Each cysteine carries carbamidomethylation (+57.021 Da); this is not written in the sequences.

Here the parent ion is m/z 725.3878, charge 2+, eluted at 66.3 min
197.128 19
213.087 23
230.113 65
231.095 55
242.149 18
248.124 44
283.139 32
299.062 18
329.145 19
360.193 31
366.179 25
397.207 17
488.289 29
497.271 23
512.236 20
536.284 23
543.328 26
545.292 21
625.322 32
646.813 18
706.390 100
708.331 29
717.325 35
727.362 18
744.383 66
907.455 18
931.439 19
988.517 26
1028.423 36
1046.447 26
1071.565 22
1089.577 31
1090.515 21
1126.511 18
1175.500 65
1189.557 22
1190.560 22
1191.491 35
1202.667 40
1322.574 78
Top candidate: FAKPVYPGQTLQT
Estimated probability: 90%
PTMs: none
Chemical formula: C68H104N16O19
Theoretical neutral mass: 1448.7664 Da
Error: -3.7 ppm
Matched intensity: 55%
Measured neutral mass: 1448.761 Da
Specificity: one end was not made by the enzyme
Peaks accounted for: {"248.124": "y2", "744.383": "y7", "907.455": "y8", "543.328": "b5", "706.390": "b6", "988.517": "b9", "1089.577": "b10", "545.292": "b10++", "1202.667": "b11", "230.113": "y2-H2O", "231.095": "y2-NH3", "727.362": "y7-NH3", "1071.565": "b10-H2O", "536.284": "b10-H2O++", "197.128": "internal PV", "242.149": "internal LQ", "283.139": "internal PGQ", "360.193": "internal PVY", "488.289": "internal KPVY", "497.271": "internal PGQTL"}

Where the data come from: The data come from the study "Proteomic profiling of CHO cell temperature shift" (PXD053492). Sample source (organism): Cricetulus griseus. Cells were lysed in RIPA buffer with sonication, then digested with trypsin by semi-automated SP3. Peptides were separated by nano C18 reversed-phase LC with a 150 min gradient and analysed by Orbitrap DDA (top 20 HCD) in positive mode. Recorded for this sample: strain: CHO-K1 (monoclonal antibody producing); material: cells; medium: SFM-II; treatment: temperature shift to 31 °C. Protease: trypsin. Spectra were acquired by HCD fragmentation; the instrument was Orbitrap Eclipse.